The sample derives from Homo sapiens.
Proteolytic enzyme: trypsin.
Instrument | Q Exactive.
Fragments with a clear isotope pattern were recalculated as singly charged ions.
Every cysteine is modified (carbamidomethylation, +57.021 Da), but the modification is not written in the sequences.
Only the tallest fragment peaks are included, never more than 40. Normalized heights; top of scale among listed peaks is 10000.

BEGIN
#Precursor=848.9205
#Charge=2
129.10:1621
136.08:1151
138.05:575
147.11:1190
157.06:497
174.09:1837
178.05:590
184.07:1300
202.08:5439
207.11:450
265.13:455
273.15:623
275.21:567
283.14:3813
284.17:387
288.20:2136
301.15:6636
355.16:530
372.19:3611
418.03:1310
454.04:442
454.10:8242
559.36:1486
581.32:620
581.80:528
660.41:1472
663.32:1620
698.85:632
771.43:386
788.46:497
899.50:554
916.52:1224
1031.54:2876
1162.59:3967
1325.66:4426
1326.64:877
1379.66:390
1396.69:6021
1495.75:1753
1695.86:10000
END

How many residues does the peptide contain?
Residues: 15.

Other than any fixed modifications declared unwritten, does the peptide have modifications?
No, there is none to report.

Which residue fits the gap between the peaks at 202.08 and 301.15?
The residue matching the gap of 99.07 is valine (V), residue mass 99.07.

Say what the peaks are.
147.11 y1; 275.21 y2; 559.36 y5; 660.41 y6; 788.46 y7; 916.52 y8; 1031.54 y9; 1162.59 y10; 581.80 y10 2+; 1325.66 y11; 663.32 y11 2+; 1396.69 y12; 698.85 y12 2+; 1495.75 y13; 202.08 b2; 301.15 b3; 372.19 b4; 129.10 y1-H2O; 771.43 y7-NH3; 899.50 y8-NH3; 1379.66 y12-NH3; 184.07 b2-H2O; 283.14 b3-H2O; 355.16 b4-NH3; 174.09 a2; 273.15 a3; 136.08 imm Y

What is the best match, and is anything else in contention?
NSVAYMDQQTGNLKK
Confidence: 0.99

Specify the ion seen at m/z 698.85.
The peak at m/z 698.85 is y12 2+: the last 12 residues (AYMDQQTGNLKK), charge 2+.